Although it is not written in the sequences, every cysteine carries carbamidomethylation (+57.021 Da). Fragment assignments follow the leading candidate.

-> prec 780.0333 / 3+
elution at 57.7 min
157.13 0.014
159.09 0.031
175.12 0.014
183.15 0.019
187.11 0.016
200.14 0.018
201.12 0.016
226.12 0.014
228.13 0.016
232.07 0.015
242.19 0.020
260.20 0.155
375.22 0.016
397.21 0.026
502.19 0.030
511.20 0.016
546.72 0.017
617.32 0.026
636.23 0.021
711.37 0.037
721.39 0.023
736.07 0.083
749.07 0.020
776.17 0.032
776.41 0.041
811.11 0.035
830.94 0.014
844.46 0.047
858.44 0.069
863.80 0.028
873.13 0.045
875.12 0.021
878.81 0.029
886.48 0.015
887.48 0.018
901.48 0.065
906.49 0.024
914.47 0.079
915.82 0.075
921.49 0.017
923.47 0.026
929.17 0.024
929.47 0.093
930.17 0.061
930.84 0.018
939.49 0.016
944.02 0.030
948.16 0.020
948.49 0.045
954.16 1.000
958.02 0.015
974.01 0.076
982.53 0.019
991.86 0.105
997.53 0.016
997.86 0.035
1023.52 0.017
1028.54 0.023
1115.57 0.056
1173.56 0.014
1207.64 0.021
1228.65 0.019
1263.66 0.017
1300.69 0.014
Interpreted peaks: y3 +SYK = 397.21; y6 +SNL = 711.37; y7 +F = 858.44; y8 +A = 929.47; y9 +V = 1028.54; y10 +S = 1115.57; y11 +I = 1228.65; y18^2+ = 974.01; b2 +AC = 232.07; b5 +CML = 636.23
Candidate: ACCMLSNTTAISVAFSNLSYK, 0.90
Molecular formula: C99H160N26O33S3
Precursor mass error: -1.0 ppm
Matched intensity: 14%
Bonds covered: 10 of 20
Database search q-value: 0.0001
Taxon: Drosophila melanogaster
Precursor neutral mass: 2337.078 Da
Order not shown by the fragments: A1-C2, M4-L5, S6-A10, S16-L18, S19-K21

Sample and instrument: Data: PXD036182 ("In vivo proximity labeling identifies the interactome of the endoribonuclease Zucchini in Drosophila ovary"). Sample origin: Drosophila melanogaster. Conditions of this sample: material: ovary; genotype: transgenic Zucchini-TurboID; treatment: bait: Zucchini-TurboID; extract: streptavidin-enriched biotinylated peptides. Proteins were cut into peptides with trypsin. The fragmentation method was HCD, and the measurements were made on Orbitrap Eclipse.